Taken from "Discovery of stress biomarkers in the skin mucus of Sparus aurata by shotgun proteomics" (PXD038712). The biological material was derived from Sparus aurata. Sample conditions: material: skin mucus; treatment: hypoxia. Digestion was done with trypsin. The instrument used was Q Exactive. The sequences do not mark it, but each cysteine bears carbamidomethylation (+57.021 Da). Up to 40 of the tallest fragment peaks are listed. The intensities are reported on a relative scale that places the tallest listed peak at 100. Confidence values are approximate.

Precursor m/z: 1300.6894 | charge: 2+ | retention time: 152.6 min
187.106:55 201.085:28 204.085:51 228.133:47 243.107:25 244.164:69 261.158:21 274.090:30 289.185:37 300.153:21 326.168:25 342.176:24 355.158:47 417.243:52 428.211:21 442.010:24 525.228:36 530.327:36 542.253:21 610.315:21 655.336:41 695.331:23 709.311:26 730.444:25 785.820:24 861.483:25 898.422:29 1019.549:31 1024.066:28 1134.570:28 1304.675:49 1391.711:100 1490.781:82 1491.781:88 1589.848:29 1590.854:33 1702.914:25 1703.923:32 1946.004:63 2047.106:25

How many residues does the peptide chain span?
Its length is 26 residues.

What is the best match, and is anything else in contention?
#1 AEVQNLGGELVVSGLDSAMSLIQAAK | 99%

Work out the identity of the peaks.
187.106 internal-VS; 201.085 b2+; 228.133 internal-VQ; 243.107 internal-QN; 289.185 y3+; 300.153 b3+; 342.176 internal-VQN; 417.243 y4+; 428.211 b4+; 525.228 b5-NH3+; 530.327 y5+; 542.253 b5+; 655.336 b6+; 695.331 b7-NH3+; 730.444 y7+; 861.483 y8+; 898.422 b9+; 1019.549 y10+; 1134.570 y11+; 1304.675 y13+; 1391.711 y14+; 1490.781 y15+; 1491.781 y15+ M+1; 1589.848 y16+; 1590.854 y16+ M+1; 1946.004 y20+

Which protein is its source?
Catenin alpha-1 (ctnna1, A0A671TZE5), residues 866 to 891.